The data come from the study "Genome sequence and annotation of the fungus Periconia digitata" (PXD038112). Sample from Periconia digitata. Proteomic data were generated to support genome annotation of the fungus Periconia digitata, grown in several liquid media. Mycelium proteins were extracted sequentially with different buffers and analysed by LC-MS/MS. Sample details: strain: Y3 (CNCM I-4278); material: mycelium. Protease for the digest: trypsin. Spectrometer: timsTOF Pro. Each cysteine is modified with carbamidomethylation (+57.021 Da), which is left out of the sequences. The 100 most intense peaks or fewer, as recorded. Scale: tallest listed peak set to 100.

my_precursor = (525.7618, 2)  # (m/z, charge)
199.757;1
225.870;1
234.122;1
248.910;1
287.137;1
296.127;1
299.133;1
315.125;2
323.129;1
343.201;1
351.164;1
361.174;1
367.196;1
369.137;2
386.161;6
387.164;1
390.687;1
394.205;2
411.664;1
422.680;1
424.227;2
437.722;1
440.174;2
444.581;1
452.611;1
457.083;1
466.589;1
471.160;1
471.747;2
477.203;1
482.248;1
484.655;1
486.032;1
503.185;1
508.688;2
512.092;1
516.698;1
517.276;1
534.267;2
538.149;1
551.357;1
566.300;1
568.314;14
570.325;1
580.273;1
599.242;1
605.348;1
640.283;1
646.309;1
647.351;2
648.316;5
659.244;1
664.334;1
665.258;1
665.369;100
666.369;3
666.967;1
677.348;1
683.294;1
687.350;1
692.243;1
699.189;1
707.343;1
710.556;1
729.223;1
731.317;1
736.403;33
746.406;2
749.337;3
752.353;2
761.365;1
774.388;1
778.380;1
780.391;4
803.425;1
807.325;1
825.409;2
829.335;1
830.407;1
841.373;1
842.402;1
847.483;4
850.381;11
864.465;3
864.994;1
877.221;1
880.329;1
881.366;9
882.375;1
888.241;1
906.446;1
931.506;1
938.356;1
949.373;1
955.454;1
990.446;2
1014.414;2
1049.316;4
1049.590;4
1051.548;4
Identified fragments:
343.201: y3
568.314: y5
665.369: y6
736.403: y7
864.465: y8
315.125: b3
386.161: b4
580.273: b6
424.227: y8-NH3 2+
369.137: b4-NH3
761.365: b8-H2O
287.137: a3
394.205: internal QAPP
387.164: b4 iso1
666.369: y6 iso1
Candidate peptides: {"DAQAPPQAPR": 0.75, "something unlisted": 0.25}